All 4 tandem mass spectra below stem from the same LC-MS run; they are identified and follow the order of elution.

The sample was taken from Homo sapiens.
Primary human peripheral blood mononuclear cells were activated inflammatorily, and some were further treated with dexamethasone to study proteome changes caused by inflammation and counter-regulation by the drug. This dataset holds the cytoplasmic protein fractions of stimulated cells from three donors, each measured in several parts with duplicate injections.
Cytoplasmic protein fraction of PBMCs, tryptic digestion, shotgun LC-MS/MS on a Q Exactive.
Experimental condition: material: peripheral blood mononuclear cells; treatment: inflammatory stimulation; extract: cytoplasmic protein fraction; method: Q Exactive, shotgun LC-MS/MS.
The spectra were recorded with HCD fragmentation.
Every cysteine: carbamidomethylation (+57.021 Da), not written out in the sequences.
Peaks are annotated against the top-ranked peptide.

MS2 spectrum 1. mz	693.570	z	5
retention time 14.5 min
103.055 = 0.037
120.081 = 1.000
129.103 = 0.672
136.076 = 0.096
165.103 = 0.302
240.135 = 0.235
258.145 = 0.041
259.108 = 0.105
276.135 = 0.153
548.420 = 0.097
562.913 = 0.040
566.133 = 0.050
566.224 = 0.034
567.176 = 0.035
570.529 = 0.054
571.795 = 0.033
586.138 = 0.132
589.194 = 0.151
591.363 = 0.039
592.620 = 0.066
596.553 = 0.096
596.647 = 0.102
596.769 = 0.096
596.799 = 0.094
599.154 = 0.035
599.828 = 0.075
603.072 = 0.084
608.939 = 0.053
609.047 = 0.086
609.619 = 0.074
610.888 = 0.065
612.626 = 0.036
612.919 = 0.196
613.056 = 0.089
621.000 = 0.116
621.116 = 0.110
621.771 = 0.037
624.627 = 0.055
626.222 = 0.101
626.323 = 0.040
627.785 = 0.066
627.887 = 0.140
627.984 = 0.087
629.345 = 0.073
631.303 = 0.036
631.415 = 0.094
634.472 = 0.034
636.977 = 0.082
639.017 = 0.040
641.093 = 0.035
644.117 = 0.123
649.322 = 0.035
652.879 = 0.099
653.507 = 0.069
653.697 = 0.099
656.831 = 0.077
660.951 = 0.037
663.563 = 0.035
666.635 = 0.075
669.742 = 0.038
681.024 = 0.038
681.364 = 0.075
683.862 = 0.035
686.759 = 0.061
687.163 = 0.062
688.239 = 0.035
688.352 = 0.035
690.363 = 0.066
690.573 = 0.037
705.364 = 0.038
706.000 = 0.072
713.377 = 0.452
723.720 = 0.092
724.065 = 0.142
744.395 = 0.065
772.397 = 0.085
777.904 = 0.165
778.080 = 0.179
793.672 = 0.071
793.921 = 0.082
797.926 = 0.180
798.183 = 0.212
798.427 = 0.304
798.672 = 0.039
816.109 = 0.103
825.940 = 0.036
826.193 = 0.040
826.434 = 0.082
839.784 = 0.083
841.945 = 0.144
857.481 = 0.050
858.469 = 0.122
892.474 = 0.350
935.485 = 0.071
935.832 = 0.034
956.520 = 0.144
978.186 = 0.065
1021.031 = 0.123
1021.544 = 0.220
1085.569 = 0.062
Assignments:
y8	956.52
y9	1085.57
y12^2	713.38
y13^2	777.90
y14^2	841.95
y15^2	892.47
y17^2	1021.03
y17^3	681.02
y18^3	723.72
y19^3	778.08
y22^3	858.47
b2	276.14
b2-NH3	259.11
b6-H2O	772.40
imm(F)	120.08
imm(Y)	136.08
y17^3 M+1	681.36
Proposed sequence: FQKEKETGALYKEKTKEPSREGPQKREEL
Chance of being right: 90%
Next best: none
Modifications: none; Theoretical neutral mass: 3462.8107 Da; From protein: UDP-glucose:glycoprotein glucosyltransferase 1 (UGGT1, Q9NYU2); Order taken from the database: F1-Q2, K3-T7, G8-L10, E13-K14, P18-R20, G22-L29

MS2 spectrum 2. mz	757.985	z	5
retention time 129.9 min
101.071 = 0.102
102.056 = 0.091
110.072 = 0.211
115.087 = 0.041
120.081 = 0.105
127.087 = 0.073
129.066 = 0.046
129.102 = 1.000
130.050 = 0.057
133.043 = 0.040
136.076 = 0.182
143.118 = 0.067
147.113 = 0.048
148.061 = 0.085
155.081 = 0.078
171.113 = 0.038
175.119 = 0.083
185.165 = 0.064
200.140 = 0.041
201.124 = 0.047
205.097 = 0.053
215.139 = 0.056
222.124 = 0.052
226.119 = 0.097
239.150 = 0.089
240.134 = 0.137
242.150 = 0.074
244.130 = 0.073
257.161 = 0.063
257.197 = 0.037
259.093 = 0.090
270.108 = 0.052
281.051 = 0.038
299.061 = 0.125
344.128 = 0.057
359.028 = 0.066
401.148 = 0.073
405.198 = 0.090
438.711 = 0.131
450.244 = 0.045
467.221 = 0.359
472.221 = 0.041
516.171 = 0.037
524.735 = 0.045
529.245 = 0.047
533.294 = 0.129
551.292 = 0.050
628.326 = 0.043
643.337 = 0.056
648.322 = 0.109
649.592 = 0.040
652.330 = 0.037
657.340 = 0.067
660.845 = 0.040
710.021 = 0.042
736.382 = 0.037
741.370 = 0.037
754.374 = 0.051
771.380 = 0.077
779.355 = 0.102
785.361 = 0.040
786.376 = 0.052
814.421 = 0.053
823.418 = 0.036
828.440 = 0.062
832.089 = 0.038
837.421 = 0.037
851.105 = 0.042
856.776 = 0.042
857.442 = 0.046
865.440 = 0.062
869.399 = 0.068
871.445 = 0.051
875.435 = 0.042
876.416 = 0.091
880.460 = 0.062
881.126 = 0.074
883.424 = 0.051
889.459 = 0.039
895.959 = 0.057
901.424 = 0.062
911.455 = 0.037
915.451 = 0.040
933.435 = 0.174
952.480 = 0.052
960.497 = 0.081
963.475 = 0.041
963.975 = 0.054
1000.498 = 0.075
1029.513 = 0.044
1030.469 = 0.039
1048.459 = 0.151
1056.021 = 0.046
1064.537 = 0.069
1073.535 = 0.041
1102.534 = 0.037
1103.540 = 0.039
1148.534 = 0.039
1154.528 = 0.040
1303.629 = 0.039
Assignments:
y1	148.06
y3	405.20
y4	533.29
y5	648.32
y6	779.36
y7	876.42
y7^2	438.71
y8	933.44
y8^2	467.22
y9	1048.46
y9^2	524.74
y16^2	865.44
b2	257.16
b6	643.34
b15^2	895.96
b16^2	960.50
b18^2	1064.54
b18^3	710.02
b22^3	856.78
b23^3	880.46
y1-H2O	130.05
y2-H2O	259.09
b2-H2O	239.15
b2-NH3	240.13
b18-NH3^2	1056.02
parent-H2O^5	754.37
int(AAV)	242.15
int(DGP)	270.11
int(PMD)	344.13
int(DGPM)	401.15
int(PMDK)	472.22
imm(Q)	101.07
imm(E)	102.06
imm(H)	110.07
imm(Y)	136.08
Proposed sequence: KQSEGLTKEYDRLLEEHAKLQAAVDGPMDKKEE
Chance of being right: 99%
Next best: none
Modifications: none; Theoretical neutral mass: 3784.8942 Da; From protein: B-cell receptor-associated protein 31 (BCAP31, P51572); Order taken from the database: K1-Q2, S3-L6, T7-E15, K19-A22, K31-E32

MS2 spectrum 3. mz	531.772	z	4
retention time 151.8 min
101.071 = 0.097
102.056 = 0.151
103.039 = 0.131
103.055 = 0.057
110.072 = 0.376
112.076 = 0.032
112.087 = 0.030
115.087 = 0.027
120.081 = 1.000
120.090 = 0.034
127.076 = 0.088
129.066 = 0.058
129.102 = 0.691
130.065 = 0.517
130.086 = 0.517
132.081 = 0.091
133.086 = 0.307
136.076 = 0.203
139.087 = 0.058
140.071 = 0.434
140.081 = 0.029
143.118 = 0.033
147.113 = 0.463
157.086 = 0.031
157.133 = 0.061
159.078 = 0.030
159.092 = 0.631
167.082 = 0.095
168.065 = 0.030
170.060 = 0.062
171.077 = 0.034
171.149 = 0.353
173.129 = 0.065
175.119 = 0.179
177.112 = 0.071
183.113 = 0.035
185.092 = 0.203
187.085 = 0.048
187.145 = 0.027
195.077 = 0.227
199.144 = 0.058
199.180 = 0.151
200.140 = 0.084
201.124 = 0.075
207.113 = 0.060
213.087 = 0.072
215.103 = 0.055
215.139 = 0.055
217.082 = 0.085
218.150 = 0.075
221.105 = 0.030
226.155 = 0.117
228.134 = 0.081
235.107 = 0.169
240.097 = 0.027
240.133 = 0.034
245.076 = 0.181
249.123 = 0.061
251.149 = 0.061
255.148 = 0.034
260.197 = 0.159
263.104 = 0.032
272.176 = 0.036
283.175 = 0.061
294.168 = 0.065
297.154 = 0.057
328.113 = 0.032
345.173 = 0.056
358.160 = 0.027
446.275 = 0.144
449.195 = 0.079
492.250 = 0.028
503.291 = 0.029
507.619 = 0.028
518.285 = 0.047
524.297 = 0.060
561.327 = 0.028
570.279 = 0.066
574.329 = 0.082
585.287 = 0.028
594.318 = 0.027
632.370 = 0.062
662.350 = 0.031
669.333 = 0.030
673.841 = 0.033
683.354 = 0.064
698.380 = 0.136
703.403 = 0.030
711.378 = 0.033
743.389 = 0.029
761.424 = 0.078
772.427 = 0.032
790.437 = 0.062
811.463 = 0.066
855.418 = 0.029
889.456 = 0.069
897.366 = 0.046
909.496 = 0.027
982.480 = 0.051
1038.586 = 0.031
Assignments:
y1	147.11
y2	260.20
y3	446.28
y6	889.46
y11^3	507.62
b2	213.09
b3	328.11
b7^2	449.20
y1-H2O	129.10
y1-NH3	130.09
y5-NH3	743.39
b2-H2O	195.08
a2	185.09
int(FEHR)	570.28
int(PKEQW)	669.33
int(PKEQWW)	855.42
imm(Q)	101.07
imm(E)	102.06
imm(H)	110.07
imm(R-NH3)	112.09
imm(F)	120.08
imm(W)	159.09
Proposed sequence: [Gln->pyro-Glu]-QTDFEHRIPKEQWWLK
Chance of being right: 99%
Next best: none
Modifications: cyclisation to pyroglutamate on the N-terminus; Theoretical neutral mass: 2123.0589 Da; Order taken from the database: Q1-T2, F4-E5, H6-R7, I8-K10, E11-W13

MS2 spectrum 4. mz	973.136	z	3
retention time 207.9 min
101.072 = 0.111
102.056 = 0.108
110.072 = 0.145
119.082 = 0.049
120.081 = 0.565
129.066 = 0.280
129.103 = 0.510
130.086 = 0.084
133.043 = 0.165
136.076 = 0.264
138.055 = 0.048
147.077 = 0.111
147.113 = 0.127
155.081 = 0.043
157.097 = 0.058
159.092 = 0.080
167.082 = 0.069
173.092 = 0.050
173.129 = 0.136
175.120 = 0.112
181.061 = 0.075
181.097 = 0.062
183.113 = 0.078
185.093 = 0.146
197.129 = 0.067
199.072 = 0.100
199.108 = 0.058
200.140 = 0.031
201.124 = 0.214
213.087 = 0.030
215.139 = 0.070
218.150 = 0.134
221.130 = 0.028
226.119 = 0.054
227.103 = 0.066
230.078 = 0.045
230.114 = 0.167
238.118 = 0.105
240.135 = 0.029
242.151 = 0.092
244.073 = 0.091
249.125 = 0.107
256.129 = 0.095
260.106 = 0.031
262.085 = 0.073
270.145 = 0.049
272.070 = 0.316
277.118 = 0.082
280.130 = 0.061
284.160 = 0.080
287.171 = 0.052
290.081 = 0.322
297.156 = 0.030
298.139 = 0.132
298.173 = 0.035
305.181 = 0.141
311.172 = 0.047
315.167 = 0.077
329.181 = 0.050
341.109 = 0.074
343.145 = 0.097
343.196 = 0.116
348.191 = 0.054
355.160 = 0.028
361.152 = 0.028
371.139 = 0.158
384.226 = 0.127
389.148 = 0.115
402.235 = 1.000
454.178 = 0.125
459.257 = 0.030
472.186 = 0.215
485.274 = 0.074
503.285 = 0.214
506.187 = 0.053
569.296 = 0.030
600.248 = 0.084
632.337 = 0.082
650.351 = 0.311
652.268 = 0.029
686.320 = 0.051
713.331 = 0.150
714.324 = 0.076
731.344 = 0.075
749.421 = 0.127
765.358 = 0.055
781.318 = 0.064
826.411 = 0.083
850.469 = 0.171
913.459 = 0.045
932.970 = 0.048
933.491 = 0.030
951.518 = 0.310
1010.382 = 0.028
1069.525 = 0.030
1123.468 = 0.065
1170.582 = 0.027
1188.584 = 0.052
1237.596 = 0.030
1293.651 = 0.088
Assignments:
y1	147.11
y2	218.15
y3	305.18
y4	402.24
y5	503.29
y6	650.35
y7	749.42
y8	850.47
y9	951.52
b2	290.08
b3	389.15
b6	731.34
b10	1188.58
y1-H2O	129.10
y1-NH3	130.09
y2-H2O	200.14
y2-NH3	201.12
y3-H2O	287.17
y4-H2O	384.23
y5-H2O	485.27
y6-H2O	632.34
b2-H2O	272.07
b3-H2O	371.14
b4-H2O	472.19
b5-H2O	600.25
b6-H2O	713.33
b6-NH3	714.32
b7-H2O	826.41
b9-H2O	1069.53
b10-H2O	1170.58
a1	102.06
a2	262.09
a3	361.15
int(PS-CO)	157.10
int(PS-H2O)	167.08
int(TP-H2O)	181.10
int(PS)	185.09
int(IT-H2O)	197.13
int(TP)	199.11
int(IT)	215.14
int(FT-CO)	221.13
int(GGD)	230.08
int(TQ)	230.11
int(PSA-H2O)	238.12
int(QL)	242.15
int(FT)	249.13
int(PSA)	256.13
int(CV)	260.11
int(FE)	277.12
int(VTQ-H2O)	311.17
int(VTQ)	329.18
int(TQL)	343.20
int(TVF)	348.19
imm(Q)	101.07
imm(F)	120.08
imm(C(cam))	133.04
Proposed sequence: ECVTQLLKDTCFEGGDITTVFTPSAK
Chance of being right: 99%
Next best: none
Modifications: only the fixed ones; Theoretical neutral mass: 2916.3885 Da; From protein: Coagulation factor XI (F11, P03951); Order taken from the database: E1-C2, T4-L6, L7-T10, C11-I17